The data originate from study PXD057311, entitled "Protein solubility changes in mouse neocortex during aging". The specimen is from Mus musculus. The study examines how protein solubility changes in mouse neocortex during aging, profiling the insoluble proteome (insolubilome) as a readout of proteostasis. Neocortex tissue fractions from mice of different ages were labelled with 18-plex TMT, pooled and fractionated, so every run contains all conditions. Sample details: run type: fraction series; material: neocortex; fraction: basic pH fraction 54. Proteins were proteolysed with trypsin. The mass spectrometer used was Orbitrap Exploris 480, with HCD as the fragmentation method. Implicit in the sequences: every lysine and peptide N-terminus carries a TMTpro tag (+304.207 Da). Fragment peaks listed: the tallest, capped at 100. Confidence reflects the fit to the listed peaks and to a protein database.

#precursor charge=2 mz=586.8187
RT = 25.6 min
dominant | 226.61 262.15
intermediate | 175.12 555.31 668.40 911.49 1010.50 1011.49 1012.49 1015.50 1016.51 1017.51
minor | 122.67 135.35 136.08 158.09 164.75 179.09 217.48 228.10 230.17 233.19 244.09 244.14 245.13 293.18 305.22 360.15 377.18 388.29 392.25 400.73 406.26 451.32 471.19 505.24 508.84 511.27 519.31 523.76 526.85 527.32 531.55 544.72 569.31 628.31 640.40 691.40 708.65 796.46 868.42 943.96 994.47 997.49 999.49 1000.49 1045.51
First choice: SYLQDSR, moderate, 65%; or SYIQDSR, very low, 35%
The I/L forms fit the peaks equally well.
Peak labels (top candidate): {"136.08": "Y immonium", "158.09": "y1-NH3", "175.12": "y1", "244.09": "int. QD", "244.14": "y2-H2O", "245.13": "y2-NH3", "262.15": "y2", "305.22": "tag ion", "360.15": "y3-NH3", "377.18": "y3", "392.25": "b1", "505.24": "y4", "527.32": "a2", "555.31": "b2", "640.40": "a3", "668.40": "b3", "796.46": "b4", "911.49": "b5"}